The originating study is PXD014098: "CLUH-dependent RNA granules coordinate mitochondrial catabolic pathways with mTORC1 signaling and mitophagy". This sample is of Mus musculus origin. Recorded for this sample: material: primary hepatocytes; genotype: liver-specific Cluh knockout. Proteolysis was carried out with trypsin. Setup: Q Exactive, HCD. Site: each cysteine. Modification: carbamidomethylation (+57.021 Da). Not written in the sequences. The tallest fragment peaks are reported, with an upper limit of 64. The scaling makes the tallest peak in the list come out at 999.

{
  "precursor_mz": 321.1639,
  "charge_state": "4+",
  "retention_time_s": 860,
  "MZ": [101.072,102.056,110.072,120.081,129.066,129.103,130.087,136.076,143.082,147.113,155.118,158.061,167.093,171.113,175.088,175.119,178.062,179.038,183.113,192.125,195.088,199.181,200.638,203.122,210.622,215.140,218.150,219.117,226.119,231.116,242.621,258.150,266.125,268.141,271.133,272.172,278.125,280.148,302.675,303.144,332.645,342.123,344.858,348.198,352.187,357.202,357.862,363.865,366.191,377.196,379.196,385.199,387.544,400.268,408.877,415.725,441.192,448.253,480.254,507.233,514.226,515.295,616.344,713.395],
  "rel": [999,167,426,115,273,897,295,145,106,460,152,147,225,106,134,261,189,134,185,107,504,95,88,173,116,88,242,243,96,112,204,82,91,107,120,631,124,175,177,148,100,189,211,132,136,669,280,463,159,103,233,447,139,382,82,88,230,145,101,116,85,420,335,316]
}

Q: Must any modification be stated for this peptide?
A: Yes - oxidation on M5.

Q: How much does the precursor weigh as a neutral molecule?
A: Multiplying (m/z − 1.00728) by 4 gives a neutral mass of 1280.626 Da.

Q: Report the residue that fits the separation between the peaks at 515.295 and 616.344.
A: Taking the difference yields 101.049, in agreement with threonine (T), residue mass 101.048.

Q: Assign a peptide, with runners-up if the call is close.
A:
- GAGHM[Oxidation]VPTDKPR: 0.99

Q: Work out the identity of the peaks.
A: 101.07 -> a2; 357.20 -> y6^2; 272.17 -> y2; 195.09 -> GH internal; 385.20 -> y10^3; 110.07 -> H immonium; 515.30 -> y4; 400.27 -> y3; 616.34 -> y5; 713.40 -> y6; 129.07 -> b2; 175.12 -> y1; 441.19 -> GHM[Oxidation]V internal; 167.09 -> GH-CO internal; 342.12 -> GHM[Oxidation] internal; 366.19 -> y9^3; 448.25 -> y8-CH4SO^2; 348.20 -> y6-H2O^2; 192.13 -> y3-NH3^2; 480.25 -> y8^2; 266.13 -> AGH internal; 200.64 -> y3^2; 408.88 -> y11^3; 258.15 -> y4^2

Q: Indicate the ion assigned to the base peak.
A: The ion at m/z 101.072 is a2, corresponding to the first 2 residues (GA), charge 1+, minus CO.

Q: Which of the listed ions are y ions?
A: y1, y2, y3, y4, y5, y6, y8, y9, y10 and y11.